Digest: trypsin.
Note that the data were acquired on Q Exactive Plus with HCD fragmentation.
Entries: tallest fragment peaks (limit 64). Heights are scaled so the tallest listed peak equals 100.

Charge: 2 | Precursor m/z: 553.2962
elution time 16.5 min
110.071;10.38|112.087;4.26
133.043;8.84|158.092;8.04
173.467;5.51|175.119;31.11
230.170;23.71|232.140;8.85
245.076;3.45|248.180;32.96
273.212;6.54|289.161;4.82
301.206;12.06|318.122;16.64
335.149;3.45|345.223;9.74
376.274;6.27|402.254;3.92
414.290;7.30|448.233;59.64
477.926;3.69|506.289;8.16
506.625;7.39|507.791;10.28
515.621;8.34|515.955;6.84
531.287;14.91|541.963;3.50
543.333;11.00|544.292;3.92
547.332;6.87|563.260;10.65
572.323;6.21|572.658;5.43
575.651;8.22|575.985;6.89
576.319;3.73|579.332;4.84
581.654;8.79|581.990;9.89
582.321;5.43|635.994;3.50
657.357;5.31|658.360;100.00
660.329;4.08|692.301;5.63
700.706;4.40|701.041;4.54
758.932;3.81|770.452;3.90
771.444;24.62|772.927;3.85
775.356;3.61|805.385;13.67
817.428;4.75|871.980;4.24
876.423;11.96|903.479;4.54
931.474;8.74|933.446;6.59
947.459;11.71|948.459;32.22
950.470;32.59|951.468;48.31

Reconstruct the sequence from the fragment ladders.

Neutral mass 1104.578 Da (precursor m/z 553.2962, 2+).

Starting from water plus a proton (19.018), the y series reads from the C-terminus:
y1 175.119: +156.101 = R
y2 335.149: +160.030 = C(+57.02)
y3 448.233: +113.084 = L/I
y4 563.260: +115.027 = D
y5 692.301: +129.041 = E
y6 805.385: +113.084 = L/I
Going from the last y ion to the whole peptide (MH+): 300.20 = A with the terminal +229.16

From a start of one proton (1.007), the b ions read from the N-terminal end:
b1 301.206: +300.199 = A with the terminal +229.16
b2 414.290: +113.084 = L/I
b3 543.333: +129.043 = E
b4 658.360: +115.027 = D
b5 771.444: +113.084 = L/I
b6 931.474: +160.030 = C(+57.02)
MH+ less water exceeds the last b ion by 156.10, corresponding to R

Peptide matched to the spectrum: (+229.16)-ALEDIC(+57.02)R, computed mass 1104.580 Da. The masses do not tell L from I, so that choice is not read from the ladders.

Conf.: very strong
Assignments: 658.360 is b4; 448.233 is y3; 175.119 is y1; 771.444 is b5; 230.170 is cleaved tag; 318.122 is y2-NH3; 805.385 is y6; 301.206 is b1; 543.333 is b3; 563.260 is y4; 133.043 is imm C(cam); 931.474 is b6; 158.092 is y1-NH3; 414.290 is b2; 273.212 is a1; 692.301 is y5; 903.479 is a6; 112.087 is imm R-NH3; 544.292 is p-H2O^2; 245.076 is internal-ED; 335.149 is y2